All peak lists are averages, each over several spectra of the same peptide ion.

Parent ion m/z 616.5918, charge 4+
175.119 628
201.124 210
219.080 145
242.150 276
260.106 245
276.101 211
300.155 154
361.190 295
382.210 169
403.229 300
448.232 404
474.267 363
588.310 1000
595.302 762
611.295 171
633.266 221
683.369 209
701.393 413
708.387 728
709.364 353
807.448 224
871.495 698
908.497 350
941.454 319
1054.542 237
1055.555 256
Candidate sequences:
1) LPASVELDDLLQAGGIGLLNAVER | 90%
Calculated mass: 2462.3381 Da; Source protein: RNA polymerase sigma factor FliA (fliA, P0AEM6); Protein positions: 35-58; Order taken from the database: L1-I16, G17-L18, V22-E23
Identified fragments:
588.310 → y5
871.495 → y8
175.119 → y1
701.393 → y6
474.267 → y4
403.229 → y3
242.150 → int LQ
300.155 → int AVE

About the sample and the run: The biological material was derived from Escherichia coli. The technique used to fragment the peptides was HCD.